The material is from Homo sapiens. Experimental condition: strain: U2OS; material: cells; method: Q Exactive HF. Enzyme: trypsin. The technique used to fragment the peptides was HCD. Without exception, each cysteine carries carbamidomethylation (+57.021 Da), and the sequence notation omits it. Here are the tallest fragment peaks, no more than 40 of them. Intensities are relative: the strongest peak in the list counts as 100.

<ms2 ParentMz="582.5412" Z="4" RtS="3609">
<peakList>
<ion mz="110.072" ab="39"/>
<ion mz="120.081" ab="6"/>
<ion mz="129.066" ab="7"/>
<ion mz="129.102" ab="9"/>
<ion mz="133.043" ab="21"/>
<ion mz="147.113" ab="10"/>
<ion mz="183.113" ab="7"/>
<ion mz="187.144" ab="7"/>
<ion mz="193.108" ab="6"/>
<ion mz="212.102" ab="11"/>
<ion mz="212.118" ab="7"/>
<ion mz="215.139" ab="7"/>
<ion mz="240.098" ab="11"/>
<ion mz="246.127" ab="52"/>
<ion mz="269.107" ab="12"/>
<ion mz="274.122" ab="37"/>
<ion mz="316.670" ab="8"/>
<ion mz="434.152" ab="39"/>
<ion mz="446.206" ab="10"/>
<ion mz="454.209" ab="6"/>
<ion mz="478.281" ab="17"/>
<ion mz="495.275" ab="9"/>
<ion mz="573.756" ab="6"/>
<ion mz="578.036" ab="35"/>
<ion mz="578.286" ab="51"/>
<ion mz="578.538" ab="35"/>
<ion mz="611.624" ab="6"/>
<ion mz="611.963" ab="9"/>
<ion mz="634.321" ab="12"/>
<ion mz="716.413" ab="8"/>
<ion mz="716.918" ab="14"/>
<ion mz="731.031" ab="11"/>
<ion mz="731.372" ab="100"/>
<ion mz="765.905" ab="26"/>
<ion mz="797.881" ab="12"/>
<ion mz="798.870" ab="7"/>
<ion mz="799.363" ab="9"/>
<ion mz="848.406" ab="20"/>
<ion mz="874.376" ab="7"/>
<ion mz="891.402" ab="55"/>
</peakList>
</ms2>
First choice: HMLIHTSVRPYQCHICFK (probable, 90%)
PTMs: only the fixed ones
Formula: C103H159N31O25S3
Calculated mass: 2326.1286 Da
Precursor error: +3.1 ppm
Share of listed intensity explained: 38%
Protein: Zinc finger protein 710 (ZNF710, Q8N1W2)
Taxon: Homo sapiens
Precursor neutral mass: 2326.136 Da
Residues whose order the peaks leave open: H1-M2, S7-I15, C16-F17
Assignments: 578.286 is p-NH3 4+; 110.072 is imm. H; 578.538 is p-NH3 4+ isotope; 578.036 is p-H2O 4+; 133.043 is imm. C(cam); 848.406 is y13 2+; 797.881 is y12 2+; 269.107 is b2; 147.113 is y1; 129.102 is y1-H2O; 495.275 is b4; 611.963 is y14 3+ isotope; 316.670 is b5 2+; 611.624 is y14 3+; 454.209 is y3; 120.081 is imm. F